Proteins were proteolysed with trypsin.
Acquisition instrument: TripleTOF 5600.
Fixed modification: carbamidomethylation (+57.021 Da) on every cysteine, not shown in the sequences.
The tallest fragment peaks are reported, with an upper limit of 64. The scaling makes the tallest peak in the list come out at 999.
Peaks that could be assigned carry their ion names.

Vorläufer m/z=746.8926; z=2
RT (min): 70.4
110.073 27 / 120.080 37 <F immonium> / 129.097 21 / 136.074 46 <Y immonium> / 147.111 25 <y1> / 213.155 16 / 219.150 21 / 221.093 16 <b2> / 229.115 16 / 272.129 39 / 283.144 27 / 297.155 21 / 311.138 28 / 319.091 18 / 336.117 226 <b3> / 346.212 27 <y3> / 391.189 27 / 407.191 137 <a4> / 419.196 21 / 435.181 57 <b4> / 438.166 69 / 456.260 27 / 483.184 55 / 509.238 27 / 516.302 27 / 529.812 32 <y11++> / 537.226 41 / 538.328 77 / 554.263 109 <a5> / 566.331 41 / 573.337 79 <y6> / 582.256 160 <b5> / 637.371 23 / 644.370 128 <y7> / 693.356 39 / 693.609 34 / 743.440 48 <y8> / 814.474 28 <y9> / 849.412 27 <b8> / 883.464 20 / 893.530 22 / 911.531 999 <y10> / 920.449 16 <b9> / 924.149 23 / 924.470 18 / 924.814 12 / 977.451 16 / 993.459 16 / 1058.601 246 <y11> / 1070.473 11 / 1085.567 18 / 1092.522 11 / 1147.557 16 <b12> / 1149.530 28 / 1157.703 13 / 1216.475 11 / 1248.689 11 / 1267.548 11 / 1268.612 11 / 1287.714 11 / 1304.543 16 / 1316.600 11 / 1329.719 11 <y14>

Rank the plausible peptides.
1. YGDVFPAVAGGLAQK (99%)